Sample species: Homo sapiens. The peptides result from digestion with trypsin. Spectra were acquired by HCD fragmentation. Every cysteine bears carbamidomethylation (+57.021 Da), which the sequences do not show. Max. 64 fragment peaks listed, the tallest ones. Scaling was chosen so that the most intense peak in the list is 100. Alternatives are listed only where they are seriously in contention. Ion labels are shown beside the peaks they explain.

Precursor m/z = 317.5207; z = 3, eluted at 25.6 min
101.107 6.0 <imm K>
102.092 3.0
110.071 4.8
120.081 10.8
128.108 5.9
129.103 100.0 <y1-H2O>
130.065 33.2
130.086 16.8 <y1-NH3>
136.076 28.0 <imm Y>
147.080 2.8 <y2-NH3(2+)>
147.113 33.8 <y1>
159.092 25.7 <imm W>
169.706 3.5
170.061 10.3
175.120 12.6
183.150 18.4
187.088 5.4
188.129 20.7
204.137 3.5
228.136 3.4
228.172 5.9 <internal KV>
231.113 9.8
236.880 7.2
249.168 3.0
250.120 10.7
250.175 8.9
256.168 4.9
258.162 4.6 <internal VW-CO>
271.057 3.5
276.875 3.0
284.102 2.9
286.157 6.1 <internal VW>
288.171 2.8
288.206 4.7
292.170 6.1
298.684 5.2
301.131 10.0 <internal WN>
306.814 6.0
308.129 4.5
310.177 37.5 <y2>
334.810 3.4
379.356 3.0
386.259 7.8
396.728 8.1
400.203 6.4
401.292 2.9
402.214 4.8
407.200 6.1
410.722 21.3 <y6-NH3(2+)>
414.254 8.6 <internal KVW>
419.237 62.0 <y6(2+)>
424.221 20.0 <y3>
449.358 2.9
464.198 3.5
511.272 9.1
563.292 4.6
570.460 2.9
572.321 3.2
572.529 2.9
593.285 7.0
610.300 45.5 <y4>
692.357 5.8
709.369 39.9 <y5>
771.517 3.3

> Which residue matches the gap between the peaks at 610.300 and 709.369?
The observed gap, 99.069, agrees with the residue mass of valine (V), 99.068.

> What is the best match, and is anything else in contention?
IKVWNYK
Confidence: 99%
Could also be: -

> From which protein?
Coatomer subunit alpha (COPA, P53621), residues 75 to 81.

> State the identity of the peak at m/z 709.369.
The peak at m/z 709.369 comes from y5, that is, the last 5 residues (VWNYK), charge 1+.